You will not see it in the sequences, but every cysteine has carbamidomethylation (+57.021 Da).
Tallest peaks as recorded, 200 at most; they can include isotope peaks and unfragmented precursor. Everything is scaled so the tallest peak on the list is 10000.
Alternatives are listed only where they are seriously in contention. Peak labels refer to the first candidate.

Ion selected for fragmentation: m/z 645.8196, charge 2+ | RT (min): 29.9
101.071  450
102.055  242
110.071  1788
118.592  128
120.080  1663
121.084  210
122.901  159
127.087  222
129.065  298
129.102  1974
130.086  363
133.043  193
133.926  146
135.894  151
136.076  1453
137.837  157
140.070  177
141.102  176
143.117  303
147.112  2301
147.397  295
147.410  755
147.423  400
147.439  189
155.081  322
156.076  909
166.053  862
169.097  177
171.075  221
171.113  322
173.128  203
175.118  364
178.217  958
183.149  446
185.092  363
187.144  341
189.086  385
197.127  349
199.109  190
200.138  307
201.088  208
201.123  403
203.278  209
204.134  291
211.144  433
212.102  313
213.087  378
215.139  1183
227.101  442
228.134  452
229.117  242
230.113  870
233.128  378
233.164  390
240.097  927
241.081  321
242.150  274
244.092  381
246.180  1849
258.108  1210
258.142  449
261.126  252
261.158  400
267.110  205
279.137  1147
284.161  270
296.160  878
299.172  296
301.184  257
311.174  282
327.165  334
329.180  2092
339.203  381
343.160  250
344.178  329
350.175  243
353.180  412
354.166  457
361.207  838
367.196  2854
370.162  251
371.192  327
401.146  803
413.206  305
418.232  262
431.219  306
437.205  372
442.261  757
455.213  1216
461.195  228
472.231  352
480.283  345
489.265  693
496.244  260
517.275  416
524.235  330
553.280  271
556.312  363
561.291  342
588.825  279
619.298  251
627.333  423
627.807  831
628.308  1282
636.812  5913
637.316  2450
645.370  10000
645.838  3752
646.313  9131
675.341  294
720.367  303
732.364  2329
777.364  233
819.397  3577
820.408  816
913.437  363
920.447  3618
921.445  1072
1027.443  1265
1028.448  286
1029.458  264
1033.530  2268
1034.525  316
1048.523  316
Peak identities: 147.11 = y1+, 246.18 = y2+, 361.21 = y3+, 489.27 = y4+, 675.34 = y5+, 732.36 = y6+, 819.40 = y7+, 920.45 = y8+, 1033.53 = y9+, 258.11 = b2+, 371.19 = b3+, 129.10 = y1-H2O+, 130.09 = y1-NH3+, 344.18 = y3-NH3+, 240.10 = b2-H2O+, 241.08 = b2-NH3+, 353.18 = b3-H2O+, 354.17 = b3-NH3+, 455.21 = b4-NH3+, 1027.44 = b9-H2O+, 101.07 = a1+, 230.11 = a2+, 636.81 = precursor-H2O++, 171.08 = internal-TS-H2O, 187.14 = internal-LT-CO, 189.09 = internal-TS, 197.13 = internal-LT-H2O, 215.14 = internal-LT, 244.09 = internal-QD, 343.16 = internal-QDV, 431.22 = internal-ELTS, 102.06 = imm E, 637.32 = precursor-H2O++ iso1, 820.41 = y7+ iso1, 921.45 = y8+ iso1, 1028.45 = b9-H2O+ iso1, 1029.46 = b9-H2O+ iso2, 1034.53 = y9+ iso1
Top candidate: QELTSGWQDVK - 99%
Mods: none
Formula: C56H87N15O20
Matched intensity: 41%
Bond coverage: 9 of 10
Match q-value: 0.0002
Neutral mass: 1289.625 Da
Termini: one end was not made by the enzyme

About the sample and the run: Experimental condition: run type: standard; material: synthetic tryptic peptide pool. Instrument and fragmentation method: Orbitrap Fusion ETD, HCD. These are synthetic peptides, not a digest.